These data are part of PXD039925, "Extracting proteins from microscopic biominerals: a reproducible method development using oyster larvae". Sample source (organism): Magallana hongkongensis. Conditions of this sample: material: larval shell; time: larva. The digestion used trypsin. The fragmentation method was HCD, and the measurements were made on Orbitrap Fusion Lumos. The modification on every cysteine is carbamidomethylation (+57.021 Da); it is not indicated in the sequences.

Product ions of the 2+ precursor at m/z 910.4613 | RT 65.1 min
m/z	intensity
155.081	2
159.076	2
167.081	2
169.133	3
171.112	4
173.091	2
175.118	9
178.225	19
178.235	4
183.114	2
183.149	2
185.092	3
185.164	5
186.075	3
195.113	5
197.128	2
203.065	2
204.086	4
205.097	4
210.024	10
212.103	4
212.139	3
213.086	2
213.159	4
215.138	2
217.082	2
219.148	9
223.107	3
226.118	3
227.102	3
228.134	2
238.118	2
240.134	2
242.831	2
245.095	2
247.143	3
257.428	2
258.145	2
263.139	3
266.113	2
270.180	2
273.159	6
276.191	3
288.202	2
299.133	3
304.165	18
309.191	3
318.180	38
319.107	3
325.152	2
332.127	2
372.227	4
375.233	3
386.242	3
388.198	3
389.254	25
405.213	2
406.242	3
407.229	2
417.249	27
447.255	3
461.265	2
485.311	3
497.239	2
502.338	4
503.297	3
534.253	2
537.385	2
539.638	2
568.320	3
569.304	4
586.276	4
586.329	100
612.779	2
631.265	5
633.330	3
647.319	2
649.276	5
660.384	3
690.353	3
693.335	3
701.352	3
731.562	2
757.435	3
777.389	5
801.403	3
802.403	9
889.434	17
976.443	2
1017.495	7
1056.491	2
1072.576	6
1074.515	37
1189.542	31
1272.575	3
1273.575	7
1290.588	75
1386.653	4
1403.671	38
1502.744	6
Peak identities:
y(1) +R: 175.118
y(2) +L: 288.202
y(3) +S: 375.233
y(5) +PN: 586.329
y(6) +D: 701.352
y(7) +T: 802.403
y(8) +S: 889.434
y(9) +Q: 1017.495
y(10) +G: 1074.515
y(11) +D: 1189.542
y(12) +T: 1290.588
y(13) +I: 1403.671
y(14) +V: 1502.744
b(2) +IG: 171.112
b(3) +F: 318.180
b(4) +V: 417.249
y(5)-H2O: 568.320
y(5)-NH3: 569.304
y(12)-H2O: 1272.575
y(13)-NH3: 1386.653
y(13)-H2O^2: 693.335
a(4): 389.254
int. DP-CO: 185.092
int. VI-CO: 185.164
int. IT-H2O: 197.128
int. GF: 205.097
int. PN: 212.103
int. DP: 213.086
int. VI: 213.159
int. IT: 215.138
int. TD: 217.082
int. FV-CO: 219.148
int. FV: 247.143
int. PNS: 299.133
int. GFV: 304.165
Sequence: IGFVITDGQSTDPNSLR
Confidence in the match: firm
Elemental formula: C78H126N22O28
Monoisotopic mass: 1818.9112 Da
Error: -1.7 ppm
Residues the ladder does not order: I1-G2, P13-N14